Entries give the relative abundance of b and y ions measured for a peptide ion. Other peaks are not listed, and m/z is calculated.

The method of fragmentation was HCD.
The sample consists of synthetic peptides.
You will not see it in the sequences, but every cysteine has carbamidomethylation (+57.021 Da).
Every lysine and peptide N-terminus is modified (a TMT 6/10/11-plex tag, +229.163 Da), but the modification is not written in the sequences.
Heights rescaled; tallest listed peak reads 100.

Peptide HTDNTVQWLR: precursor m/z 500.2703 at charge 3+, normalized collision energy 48
175.119 86 y1
184.118 45 b1++
234.642 17 b2++
288.203 28 y2
292.156 56 b3++
349.177 16 b4++
367.229 100 b1
399.701 1 b5++
468.277 13 b2
474.282 25 y3
583.304 43 b3
602.341 34 y4
697.347 19 b4
701.409 11 y5
798.394 2 b5
802.457 2 y6

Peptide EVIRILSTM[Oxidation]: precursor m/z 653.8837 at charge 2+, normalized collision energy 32
166.053 43 y1
267.101 43 y2
354.133 14 y3
359.213 43 b1
364.237 29 b4++
420.779 14 b5++
458.281 29 b2
477.321 29 b6++
520.837 29 b7++
571.365 100 b3
849.486 14 y7
948.555 29 y8
953.635 14 b6

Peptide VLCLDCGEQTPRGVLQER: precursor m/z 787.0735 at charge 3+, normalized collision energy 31
175.119 39 y1
304.162 2 y2
329.239 31 b1
432.220 2 y3
442.323 14 b2
477.778 7 y8++
528.301 4 y9++
545.304 3 y4
592.331 27 y10++
602.353 15 b3
644.373 2 y5
685.363 4 y12++
701.394 8 y6
715.437 7 b4
765.378 100 y13++
822.892 8 y14++
829.913 6 b12++
830.464 53 b5
879.434 9 y15++
907.958 8 b14++
954.548 2 y8
959.449 17 y16++
964.500 9 b15++
990.495 7 b6
1015.991 42 y17++
1028.530 9 b16++
1047.516 7 b7
1093.051 40 b17++
1176.559 20 b8
1304.618 4 b9
1405.665 3 b10

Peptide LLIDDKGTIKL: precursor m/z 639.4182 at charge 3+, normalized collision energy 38
343.254 48 b1
456.338 31 b2
489.360 16 y2
559.389 100 y6++
569.422 15 b3
578.871 9 b6++
607.381 8 b7++
616.903 69 y7++
657.905 13 b8++
674.416 19 y8++
684.449 43 b4
703.492 5 y4
714.447 8 b9++
730.958 22 y9++
760.513 13 y5
787.500 38 y10++
799.476 35 b5
1117.771 1 y6
1347.825 1 y8

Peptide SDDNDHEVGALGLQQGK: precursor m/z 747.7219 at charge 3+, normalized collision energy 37
317.202 2 b1
376.276 11 y1
432.229 6 b2
433.297 40 y2
457.196 65 b6++
521.717 100 b7++
547.256 14 b3
561.356 31 y3
571.252 23 b8++
599.762 69 b9++
635.281 31 b10++
661.299 6 b4
689.414 21 y4
691.823 4 b11++
720.334 10 b12++
776.326 74 b5
776.876 1 b13++
802.498 8 y5
859.520 29 y6
913.385 8 b6
972.604 9 y7
1042.427 6 b7
1043.641 3 y8
1100.662 11 y9
1141.496 2 b8
1198.517 2 b9
1199.731 4 y10
1269.554 2 b10
1328.774 1 y11

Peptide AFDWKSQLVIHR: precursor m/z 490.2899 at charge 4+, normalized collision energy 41
156.593 3 y2++
175.119 58 y1
213.135 3 y3++
262.669 2 y4++
301.207 25 b1
312.178 30 y2
425.262 65 y3
448.276 23 b2
524.330 57 y4
553.317 8 y11+++
553.824 77 b5++
563.303 100 b3
597.340 29 b6++
605.385 4 y8++
637.414 33 y5
661.369 36 b7++
717.911 5 b8++
749.382 6 b4
765.473 5 y6
852.505 9 y7

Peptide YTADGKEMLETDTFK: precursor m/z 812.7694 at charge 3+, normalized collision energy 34
376.276 53 y1
393.234 33 b1
494.281 20 b2
523.344 27 y2
547.816 20 b6++
565.318 7 b3
612.337 40 b7++
624.392 73 y3
677.857 53 b8++
680.345 93 b4
734.400 40 b9++
739.419 20 y4
798.921 47 b10++
840.466 47 y5
849.445 13 b11++
878.981 100 y11++
906.958 67 b12++
936.495 7 y12++
969.509 20 y6
972.013 13 y13++
1022.537 27 y14++
1082.593 7 y7
1213.634 13 y8

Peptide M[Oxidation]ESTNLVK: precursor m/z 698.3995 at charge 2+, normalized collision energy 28
376.276 100 y1
377.206 30 b1
475.344 34 y2
506.248 26 b2
588.428 11 y3
593.280 9 b3
694.328 10 b4
702.471 19 y4
803.519 17 y5
808.371 12 b5
890.551 33 y6
921.455 14 b6
1019.593 19 y7
1020.523 27 b7

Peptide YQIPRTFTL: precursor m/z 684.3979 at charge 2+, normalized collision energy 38
132.102 8 y1
233.150 22 y2
393.234 40 b1
444.269 18 b5++
494.793 5 b6++
521.292 71 b2
568.327 6 b7++
618.851 14 b8++
634.376 100 b3
734.420 36 y6
847.504 11 y7
975.562 20 y8

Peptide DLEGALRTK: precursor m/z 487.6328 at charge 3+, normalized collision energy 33
239.165 3 y2++
317.216 5 y3++
345.197 28 b1
373.758 3 y4++
376.276 31 y1
409.276 3 y5++
437.787 100 y6++
458.281 18 b2
477.323 76 y2
492.787 29 b7++
502.309 13 y7++
543.311 6 b8++
558.851 54 y8++
587.324 46 b3
644.345 44 b4
715.382 55 b5
828.466 10 b6